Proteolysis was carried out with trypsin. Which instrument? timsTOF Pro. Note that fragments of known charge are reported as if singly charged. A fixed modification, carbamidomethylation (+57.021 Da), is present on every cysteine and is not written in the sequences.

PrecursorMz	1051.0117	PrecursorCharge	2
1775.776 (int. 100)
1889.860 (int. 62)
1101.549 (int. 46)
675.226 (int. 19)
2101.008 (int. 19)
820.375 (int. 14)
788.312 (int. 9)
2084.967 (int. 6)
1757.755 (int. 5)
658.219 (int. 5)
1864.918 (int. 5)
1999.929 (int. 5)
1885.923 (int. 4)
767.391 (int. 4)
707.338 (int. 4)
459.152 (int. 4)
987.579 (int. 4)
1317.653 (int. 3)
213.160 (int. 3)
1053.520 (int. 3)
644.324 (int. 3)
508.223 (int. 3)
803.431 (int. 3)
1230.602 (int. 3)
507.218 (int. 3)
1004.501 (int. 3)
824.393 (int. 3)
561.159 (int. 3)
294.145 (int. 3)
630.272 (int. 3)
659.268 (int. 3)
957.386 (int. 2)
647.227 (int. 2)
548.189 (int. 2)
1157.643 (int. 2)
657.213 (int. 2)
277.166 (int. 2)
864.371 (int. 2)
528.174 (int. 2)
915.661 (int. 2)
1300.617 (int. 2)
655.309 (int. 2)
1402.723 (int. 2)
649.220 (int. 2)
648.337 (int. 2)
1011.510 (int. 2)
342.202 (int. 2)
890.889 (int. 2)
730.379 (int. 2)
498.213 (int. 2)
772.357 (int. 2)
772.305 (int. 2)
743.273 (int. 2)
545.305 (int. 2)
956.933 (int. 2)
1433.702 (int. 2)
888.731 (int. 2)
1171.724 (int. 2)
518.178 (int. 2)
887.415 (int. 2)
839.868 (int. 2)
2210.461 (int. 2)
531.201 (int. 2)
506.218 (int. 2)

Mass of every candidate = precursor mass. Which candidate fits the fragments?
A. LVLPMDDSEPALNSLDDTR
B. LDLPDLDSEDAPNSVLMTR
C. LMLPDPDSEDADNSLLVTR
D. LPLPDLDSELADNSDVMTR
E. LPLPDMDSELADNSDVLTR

Result: A, LVLPMDDSEPALNSLDDTR. Matched b and y ion counts: 9 for A, 1 for B, 0 for C, 0 for D and 0 for E.

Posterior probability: 0.99
Explained peaks: 506.218 y4, 820.375 y7, 1004.501 y9, 1101.549 y10, 1230.602 y11, 1317.653 y12, 839.868 y15²⁺, 1775.776 y16, 213.160 b2, 1300.617 y12-NH3, 1757.755 y16-H2O, 2101.008 precursor, 459.152 internal PMDD, 675.226 internal PMDDSE